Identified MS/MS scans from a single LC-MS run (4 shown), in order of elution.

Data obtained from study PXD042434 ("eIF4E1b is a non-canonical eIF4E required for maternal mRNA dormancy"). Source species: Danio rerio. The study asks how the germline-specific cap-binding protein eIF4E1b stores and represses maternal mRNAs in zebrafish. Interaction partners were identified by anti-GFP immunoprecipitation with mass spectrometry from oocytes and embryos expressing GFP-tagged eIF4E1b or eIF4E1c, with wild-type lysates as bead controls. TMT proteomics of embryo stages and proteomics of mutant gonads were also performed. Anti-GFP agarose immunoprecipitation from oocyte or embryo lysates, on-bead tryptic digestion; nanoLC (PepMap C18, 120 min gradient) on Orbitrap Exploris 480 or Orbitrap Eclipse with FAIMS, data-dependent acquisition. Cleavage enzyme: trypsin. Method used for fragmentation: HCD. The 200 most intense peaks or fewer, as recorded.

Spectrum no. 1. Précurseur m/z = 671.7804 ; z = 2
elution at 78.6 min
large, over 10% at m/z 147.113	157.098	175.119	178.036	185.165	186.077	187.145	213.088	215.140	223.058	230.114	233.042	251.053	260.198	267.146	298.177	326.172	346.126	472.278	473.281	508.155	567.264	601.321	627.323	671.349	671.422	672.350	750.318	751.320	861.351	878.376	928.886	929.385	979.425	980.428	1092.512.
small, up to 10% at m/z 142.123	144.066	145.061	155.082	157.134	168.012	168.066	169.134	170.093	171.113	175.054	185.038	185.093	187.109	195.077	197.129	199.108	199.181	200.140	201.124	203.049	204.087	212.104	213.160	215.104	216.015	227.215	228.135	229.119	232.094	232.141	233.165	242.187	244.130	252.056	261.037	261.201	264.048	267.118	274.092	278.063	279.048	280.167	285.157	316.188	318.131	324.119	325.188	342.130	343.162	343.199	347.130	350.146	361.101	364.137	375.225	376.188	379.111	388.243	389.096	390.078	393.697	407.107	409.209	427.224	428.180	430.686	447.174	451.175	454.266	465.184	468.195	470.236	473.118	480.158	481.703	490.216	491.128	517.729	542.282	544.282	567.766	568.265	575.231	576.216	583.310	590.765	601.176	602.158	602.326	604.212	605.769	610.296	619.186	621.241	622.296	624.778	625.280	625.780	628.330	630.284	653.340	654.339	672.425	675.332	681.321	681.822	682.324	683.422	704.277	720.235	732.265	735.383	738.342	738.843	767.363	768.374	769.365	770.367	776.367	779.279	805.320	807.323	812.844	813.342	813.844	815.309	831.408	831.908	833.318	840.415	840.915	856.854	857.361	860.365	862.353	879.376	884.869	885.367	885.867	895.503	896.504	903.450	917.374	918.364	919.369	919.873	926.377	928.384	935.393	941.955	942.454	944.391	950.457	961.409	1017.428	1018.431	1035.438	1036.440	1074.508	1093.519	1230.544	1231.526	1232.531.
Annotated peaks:
147.113	y1+
260.198	y2+
375.225	y3+
472.278	y4+
601.321	y5+
750.318	y6+
878.376	y7+
979.425	y8+
490.216	y8++
1092.512	y9+
251.053	b2+
364.137	b3+
465.184	b4+
242.187	y2-H2O+
454.266	y4-H2O+
583.310	y5-H2O+
860.365	y7-H2O+
861.351	y7-NH3+
430.686	y7-H2O++
961.409	y8-H2O+
481.703	y8-NH3++
1074.508	y9-H2O+
233.042	b2-H2O+
346.126	b3-H2O+
447.174	b4-H2O+
575.231	b5-H2O+
576.216	b5-NH3+
223.058	a2+
185.093	int. PD-CO
187.145	int. TI-CO
197.129	int. TI-H2O
201.124	int. DI-CO
212.104	int. TQ-H2O
213.088	int. PD
215.140	int. TI
229.119	int. DI
230.114	int. TQ
261.037	int. C[+45.9877]E-H2O
278.063	int. QC[+45.9877]
279.048	int. C[+45.9877]E
298.177	int. TIT-H2O
316.188	int. TIT
324.119	int. EPD-H2O
325.188	int. ITQ-H2O
326.172	int. PDI
342.130	int. EPD
343.199	int. ITQ
361.101	int. TQC[+45.9877]-H2O
379.111	int. TQC[+45.9877]
389.096	int. QC[+45.9877]E-H2O
407.107	int. QC[+45.9877]E
491.128	int. C[+45.9877]EPD
508.155	int. TQC[+45.9877]E
252.056	b2+ isotope
261.201	y2+ isotope
347.130	b3-H2O+ isotope
473.281	y4+ isotope
602.326	y5+ isotope
751.320	y6+ isotope
862.353	y7-NH3+ isotope
879.376	y7+ isotope
980.428	y8+ isotope
1093.519	y9+ isotope
Peptide: C[+45.9877]TITQC[+45.9877]EPDIK, probability 90%

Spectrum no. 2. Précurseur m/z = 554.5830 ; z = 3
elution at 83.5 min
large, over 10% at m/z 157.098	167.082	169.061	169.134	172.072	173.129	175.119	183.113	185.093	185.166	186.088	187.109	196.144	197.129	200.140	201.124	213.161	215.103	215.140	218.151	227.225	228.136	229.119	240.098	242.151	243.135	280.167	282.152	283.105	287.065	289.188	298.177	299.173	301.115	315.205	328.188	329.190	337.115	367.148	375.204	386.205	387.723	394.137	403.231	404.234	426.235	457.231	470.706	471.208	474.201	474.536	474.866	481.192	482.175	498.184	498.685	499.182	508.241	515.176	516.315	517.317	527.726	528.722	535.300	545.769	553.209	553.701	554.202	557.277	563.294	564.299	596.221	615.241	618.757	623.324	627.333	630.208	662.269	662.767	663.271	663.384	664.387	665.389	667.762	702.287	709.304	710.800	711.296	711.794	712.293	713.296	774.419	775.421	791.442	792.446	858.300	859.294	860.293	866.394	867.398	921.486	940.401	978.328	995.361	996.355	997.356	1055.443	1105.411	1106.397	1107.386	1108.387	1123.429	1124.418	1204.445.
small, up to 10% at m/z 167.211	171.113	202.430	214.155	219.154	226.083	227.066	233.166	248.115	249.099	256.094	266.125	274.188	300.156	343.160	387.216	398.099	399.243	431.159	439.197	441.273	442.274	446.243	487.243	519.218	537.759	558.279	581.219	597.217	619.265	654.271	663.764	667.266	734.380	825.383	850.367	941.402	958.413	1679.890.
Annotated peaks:
218.151	y2+
367.148	y3+
481.192	y4+
596.221	y5+
709.304	y6+
858.300	y7+
995.361	y8+
498.184	y8++
1123.429	y9+
618.757	y10++
662.269	y11++
710.800	y12++
474.201	y12+++
242.151	b3+
426.235	b5+
200.140	y2-H2O+
201.124	y2-NH3+
978.328	y8-NH3+
1105.411	y9-H2O+
1106.397	y9-NH3+
702.287	y12-NH3++
214.155	a3+
280.167	int. PSI-H2O
298.177	int. PSI
515.176	int. HC[+45.9877]LD
563.294	int. PSIQH
712.293	int. PSIQHC[+45.9877]
219.154	y2+ isotope
474.536	y12+++ isotope
474.866	y12+++ 2nd isotope
498.685	y8++ isotope
499.182	y8++ 2nd isotope
564.299	int. PSIQH isotope
662.767	y11++ isotope
663.271	y11++ 2nd isotope
711.296	y12++ isotope
711.794	y12++ 2nd isotope
713.296	int. PSIQHC[+45.9877] isotope
996.355	y8+ isotope
997.356	y8+ 2nd isotope
Peptide: AAVPSIQHC[+45.9877]LDNC[+45.9877]AK, probability 90%

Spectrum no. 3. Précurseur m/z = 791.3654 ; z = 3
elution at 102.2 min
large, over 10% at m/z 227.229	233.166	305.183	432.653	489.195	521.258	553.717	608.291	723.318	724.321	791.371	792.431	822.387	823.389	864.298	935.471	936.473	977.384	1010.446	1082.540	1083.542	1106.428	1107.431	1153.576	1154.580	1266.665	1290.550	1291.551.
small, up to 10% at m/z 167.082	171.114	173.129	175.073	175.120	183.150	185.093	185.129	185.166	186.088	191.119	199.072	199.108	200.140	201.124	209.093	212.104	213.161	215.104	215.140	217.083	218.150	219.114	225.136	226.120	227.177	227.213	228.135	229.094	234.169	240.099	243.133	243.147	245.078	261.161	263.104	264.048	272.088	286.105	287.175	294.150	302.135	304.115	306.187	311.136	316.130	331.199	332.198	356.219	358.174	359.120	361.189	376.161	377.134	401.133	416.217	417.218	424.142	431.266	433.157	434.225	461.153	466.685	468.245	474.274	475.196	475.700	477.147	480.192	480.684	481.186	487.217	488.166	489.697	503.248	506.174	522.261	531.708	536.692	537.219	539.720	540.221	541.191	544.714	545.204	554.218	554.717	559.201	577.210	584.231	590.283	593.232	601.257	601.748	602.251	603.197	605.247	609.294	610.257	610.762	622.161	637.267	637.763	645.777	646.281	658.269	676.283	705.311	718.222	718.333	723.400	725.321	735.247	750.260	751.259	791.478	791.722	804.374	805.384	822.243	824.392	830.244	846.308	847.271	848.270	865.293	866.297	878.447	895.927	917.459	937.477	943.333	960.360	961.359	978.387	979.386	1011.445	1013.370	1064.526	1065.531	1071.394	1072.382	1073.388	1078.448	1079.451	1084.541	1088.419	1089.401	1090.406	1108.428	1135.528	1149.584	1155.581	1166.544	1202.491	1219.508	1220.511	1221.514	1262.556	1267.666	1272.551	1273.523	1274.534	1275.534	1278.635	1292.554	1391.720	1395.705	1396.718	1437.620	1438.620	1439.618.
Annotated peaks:
218.150	y2+
305.183	y3+
434.225	y4+
521.258	y5+
608.291	y6+
723.318	y7+
822.387	y8+
935.471	y9+
1082.540	y10+
1153.576	y11+
1266.665	y12+
1395.705	y13+
243.147	b2+
358.174	b3+
487.217	b4+
601.257	b5+
750.260	b6+
864.298	b7+
432.653	b7++
977.384	b8+
489.195	b8++
1106.428	b9+
553.717	b9++
1219.508	b10+
610.257	b10++
1290.550	b11+
645.777	b11++
1437.620	b12+
200.140	y2-H2O+
201.124	y2-NH3+
287.175	y3-H2O+
416.217	y4-H2O+
503.248	y5-H2O+
590.283	y6-H2O+
705.311	y7-H2O+
804.374	y8-H2O+
917.459	y9-H2O+
1064.526	y10-H2O+
225.136	b2-H2O+
226.120	b2-NH3+
584.231	b5-NH3+
847.271	b7-NH3+
424.142	b7-NH3++
960.360	b8-NH3+
480.192	b8-H2O++
480.684	b8-NH3++
1088.419	b9-H2O+
1089.401	b9-NH3+
544.714	b9-H2O++
545.204	b9-NH3++
1202.491	b10-NH3+
601.748	b10-NH3++
1273.523	b11-NH3+
637.267	b11-NH3++
1262.556	a11+
791.371	parent+++
175.073	int. SS
185.129	int. LA
185.166	int. LV-CO
191.119	int. AF-CO
199.072	int. SE-H2O
213.161	int. LV
215.104	int. VD
215.140	int. LE-CO
217.083	int. SE
219.114	int. AF
228.135	int. NL
233.166	int. FL-CO
243.133	int. LE
245.078	int. DE
261.161	int. FL
264.048	int. NC[+45.9877]
286.105	int. SSE-H2O
302.135	int. VDS
304.115	int. SSE
332.198	int. LAF
356.219	int. LEL
359.120	int. DEN
377.134	int. C[+45.9877]NL
431.266	int. AFLV
506.174	int. C[+45.9877]NLE
234.169	int. FL-CO isotope
306.187	y3+ isotope
417.218	y4-H2O+ isotope
433.157	b7++ isotope
481.186	b8-NH3++ isotope
489.697	b8++ isotope
522.261	y5+ isotope
554.218	b9++ isotope
554.717	b9++ 2nd isotope
602.251	b10-NH3++ isotope
609.294	y6+ isotope
610.762	b10++ isotope
637.763	b11-NH3++ isotope
646.281	b11++ isotope
724.321	y7+ isotope
725.321	y7+ 2nd isotope
751.259	b6+ isotope
805.384	y8-H2O+ isotope
823.389	y8+ isotope
824.392	y8+ 2nd isotope
848.270	b7-NH3+ isotope
936.473	y9+ isotope
937.477	y9+ 2nd isotope
961.359	b8-NH3+ isotope
978.387	b8+ isotope
979.386	b8+ 2nd isotope
1065.531	y10-H2O+ isotope
1083.542	y10+ isotope
1084.541	y10+ 2nd isotope
1090.406	b9-NH3+ isotope
1107.431	b9+ isotope
1108.428	b9+ 2nd isotope
1154.580	y11+ isotope
1155.581	y11+ 2nd isotope
1220.511	b10+ isotope
1221.514	b10+ 2nd isotope
1267.666	y12+ isotope
1274.534	b11-NH3+ isotope
1275.534	b11-NH3+ 2nd isotope
1291.551	b11+ isotope
1292.554	b11+ 2nd isotope
1396.718	y13+ isotope
1438.620	b12+ isotope
1439.618	b12+ 2nd isotope
Peptide: NKDENC[+45.9877]NLELAFLVDSSESAK, probability 90%

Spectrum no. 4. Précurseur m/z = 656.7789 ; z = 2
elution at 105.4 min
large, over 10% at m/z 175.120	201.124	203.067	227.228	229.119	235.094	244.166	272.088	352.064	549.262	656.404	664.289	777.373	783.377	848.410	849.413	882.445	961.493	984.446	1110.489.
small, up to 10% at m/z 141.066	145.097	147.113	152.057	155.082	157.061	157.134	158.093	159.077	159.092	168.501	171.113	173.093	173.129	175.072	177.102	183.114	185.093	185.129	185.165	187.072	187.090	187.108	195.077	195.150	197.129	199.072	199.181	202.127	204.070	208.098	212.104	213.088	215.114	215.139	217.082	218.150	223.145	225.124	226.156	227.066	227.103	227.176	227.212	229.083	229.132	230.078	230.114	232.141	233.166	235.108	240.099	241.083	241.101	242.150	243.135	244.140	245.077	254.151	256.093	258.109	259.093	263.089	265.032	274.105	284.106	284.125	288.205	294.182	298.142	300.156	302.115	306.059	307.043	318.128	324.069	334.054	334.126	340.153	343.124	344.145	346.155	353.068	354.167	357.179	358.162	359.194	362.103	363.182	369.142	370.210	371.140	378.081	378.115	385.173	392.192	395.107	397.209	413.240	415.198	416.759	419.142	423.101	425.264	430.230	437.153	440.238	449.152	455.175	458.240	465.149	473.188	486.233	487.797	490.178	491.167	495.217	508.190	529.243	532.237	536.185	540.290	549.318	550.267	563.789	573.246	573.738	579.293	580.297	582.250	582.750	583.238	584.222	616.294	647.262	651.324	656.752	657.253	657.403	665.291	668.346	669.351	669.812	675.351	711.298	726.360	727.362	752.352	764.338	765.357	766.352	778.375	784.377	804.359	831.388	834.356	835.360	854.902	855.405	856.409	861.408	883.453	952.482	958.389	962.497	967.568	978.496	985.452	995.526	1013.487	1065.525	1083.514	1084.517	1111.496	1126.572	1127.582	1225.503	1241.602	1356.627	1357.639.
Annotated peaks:
175.120	y1+
232.141	y2+
363.182	y3+
549.262	y4+
664.289	y5+
777.373	y6+
848.410	y7+
961.493	y8+
1110.489	y9+
203.067	b2+
352.064	b3+
465.149	b4+
536.185	b5+
158.093	y1-NH3+
215.114	y2-NH3+
346.155	y3-NH3+
532.237	y4-NH3+
647.262	y5-NH3+
831.388	y7-NH3+
334.054	b3-H2O+
175.072	a2+
324.069	a3+
437.153	a4+
508.190	a5+
157.134	int. IA-CO
185.129	int. IA
201.124	int. ID-CO
229.119	int. ID
235.094	int. C[+45.9877]I-CO
263.089	int. C[+45.9877]I
265.032	int. DC[+45.9877]
300.156	int. AID
302.115	int. DW
318.128	int. WM
334.126	int. C[+45.9877]IA
378.115	int. DC[+45.9877]I
413.240	int. IAID
415.198	int. IDW
449.152	int. DC[+45.9877]IA
486.233	int. AIDW
490.178	int. DWMG
159.092	imm. W
202.127	int. ID-CO isotope
204.070	b2+ isotope
353.068	b3+ isotope
550.267	y4+ isotope
665.291	y5+ isotope
778.375	y6+ isotope
849.413	y7+ isotope
962.497	y8+ isotope
1111.496	y9+ isotope
Peptide: SDC[+45.9877]IAIDWMGR, probability 90%